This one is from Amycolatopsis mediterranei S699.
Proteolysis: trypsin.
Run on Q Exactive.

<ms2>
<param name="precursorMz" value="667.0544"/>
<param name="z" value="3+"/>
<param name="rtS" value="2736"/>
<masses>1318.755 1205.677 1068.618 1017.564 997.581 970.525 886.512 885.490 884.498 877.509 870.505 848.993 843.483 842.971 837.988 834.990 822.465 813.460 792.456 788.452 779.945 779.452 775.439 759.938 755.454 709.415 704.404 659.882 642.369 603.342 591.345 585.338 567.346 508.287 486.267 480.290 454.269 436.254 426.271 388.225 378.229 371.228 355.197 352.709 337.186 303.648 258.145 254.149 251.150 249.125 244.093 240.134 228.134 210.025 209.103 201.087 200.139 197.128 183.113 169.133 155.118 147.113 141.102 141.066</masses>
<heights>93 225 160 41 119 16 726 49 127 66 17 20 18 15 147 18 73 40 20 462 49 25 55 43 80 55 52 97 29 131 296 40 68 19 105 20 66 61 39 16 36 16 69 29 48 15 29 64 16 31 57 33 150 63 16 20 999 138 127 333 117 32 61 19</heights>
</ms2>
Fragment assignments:
y1: 147.113
y6: 486.267
y7: 642.369
y8: 755.454
y8 2+: 378.229
y9: 884.498
y10: 997.581
y11: 1068.618
y12: 1205.677
y12 2+: 603.342
y13: 1318.755
y13 2+: 659.882
y14 2+: 709.415
y15 2+: 759.938
y16 2+: 788.452
y17 2+: 837.988
y18 2+: 886.512
y18 3+: 591.345
b2: 228.134
y3-NH3: 258.145
y16-H2O 2+: 779.452
y16-NH3 2+: 779.945
y18-H2O 2+: 877.509
a2: 200.139
PV-CO internal: 169.133
PV internal: 197.128
HA internal: 209.103
IH internal: 251.150
PVG internal: 254.149
PVGT internal: 355.197
GTVI internal: 371.228
PVGTV internal: 454.269
Proposed sequence: NIPVGTVIHAIELRPGGGAK - 0.99
Modified residues: none | Theoretical neutral mass: 1998.1374 Da | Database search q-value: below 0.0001 | Protein match: Large ribosomal subunit protein uL2 (rplB, A0A9R0NRE5) | Residues: 135-154 | Taxon: Amycolatopsis mediterranei | Precursor neutral mass: 1998.141 Da